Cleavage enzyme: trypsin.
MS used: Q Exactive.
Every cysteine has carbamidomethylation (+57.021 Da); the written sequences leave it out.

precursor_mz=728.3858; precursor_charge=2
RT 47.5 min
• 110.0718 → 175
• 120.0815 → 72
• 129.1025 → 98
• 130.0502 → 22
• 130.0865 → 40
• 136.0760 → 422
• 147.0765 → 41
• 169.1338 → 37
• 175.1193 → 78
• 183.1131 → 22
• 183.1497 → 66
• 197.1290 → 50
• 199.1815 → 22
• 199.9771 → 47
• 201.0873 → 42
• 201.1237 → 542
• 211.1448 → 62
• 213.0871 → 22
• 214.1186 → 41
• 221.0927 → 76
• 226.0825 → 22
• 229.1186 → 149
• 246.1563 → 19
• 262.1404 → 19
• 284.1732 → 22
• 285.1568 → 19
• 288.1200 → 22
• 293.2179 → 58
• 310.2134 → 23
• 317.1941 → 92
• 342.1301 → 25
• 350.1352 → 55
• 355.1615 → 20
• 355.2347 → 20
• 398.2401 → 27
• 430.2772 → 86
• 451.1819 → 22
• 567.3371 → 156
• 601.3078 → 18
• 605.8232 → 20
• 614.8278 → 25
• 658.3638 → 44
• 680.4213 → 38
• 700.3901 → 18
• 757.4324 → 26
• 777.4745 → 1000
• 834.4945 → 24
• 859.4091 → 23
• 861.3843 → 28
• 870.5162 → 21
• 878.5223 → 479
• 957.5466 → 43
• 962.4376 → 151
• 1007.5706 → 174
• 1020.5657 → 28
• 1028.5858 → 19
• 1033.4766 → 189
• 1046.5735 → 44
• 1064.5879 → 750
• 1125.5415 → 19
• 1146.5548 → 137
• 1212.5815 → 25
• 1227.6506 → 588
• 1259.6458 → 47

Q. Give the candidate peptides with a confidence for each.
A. DIYGETPLHIAAR
Match confidence: 0.99
Could also be: n/a

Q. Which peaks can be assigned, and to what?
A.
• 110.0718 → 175 imm. H
• 120.0815 → 72 ?
• 129.1025 → 98 ?
• 130.0502 → 22 ?
• 130.0865 → 40 ?
• 136.0760 → 422 imm. Y
• 147.0765 → 41 ?
• 169.1338 → 37 ?
• 175.1193 → 78 y1
• 183.1131 → 22 ?
• 183.1497 → 66 int. PL-CO
• 197.1290 → 50 ?
• 199.1815 → 22 ?
• 199.9771 → 47 ?
• 201.0873 → 42 ?
• 201.1237 → 542 a2
• 211.1448 → 62 int. PL
• 213.0871 → 22 ?
• 214.1186 → 41 ?
• 221.0927 → 76 int. YG
• 226.0825 → 22 ?
• 229.1186 → 149 b2
• 246.1563 → 19 y2
• 262.1404 → 19 ?
• 284.1732 → 22 ?
• 285.1568 → 19 ?
• 288.1200 → 22 int. GET
• 293.2179 → 58 ?
• 310.2134 → 23 ?
• 317.1941 → 92 y3
• 342.1301 → 25 ?
• 350.1352 → 55 int. YGE
• 355.1615 → 20 ?
• 355.2347 → 20 ?
• 398.2401 → 27 ?
• 430.2772 → 86 y4
• 451.1819 → 22 int. YGET
• 567.3371 → 156 y5
• 601.3078 → 18 ?
• 605.8232 → 20 ?
• 614.8278 → 25 ?
• 658.3638 → 44 ?
• 680.4213 → 38 y6
• 700.3901 → 18 ?
• 757.4324 → 26 ?
• 777.4745 → 1000 y7
• 834.4945 → 24 ?
• 859.4091 → 23 ?
• 861.3843 → 28 ?
• 870.5162 → 21 ?
• 878.5223 → 479 y8
• 957.5466 → 43 ?
• 962.4376 → 151 ?
• 1007.5706 → 174 y9
• 1020.5657 → 28 ?
• 1028.5858 → 19 ?
• 1033.4766 → 189 ?
• 1046.5735 → 44 y10-H2O
• 1064.5879 → 750 y10
• 1125.5415 → 19 ?
• 1146.5548 → 137 ?
• 1212.5815 → 25 ?
• 1227.6506 → 588 y11
• 1259.6458 → 47 ?
Likely interfering peptide: VPLLATEMQNSPR/2 at m/z 728.39, with b2 197.1290, b3 310.2134, y5 601.3078, y7 861.3843, y8 962.4376, y9 1033.4766, y10 1146.5548, y11 1259.6458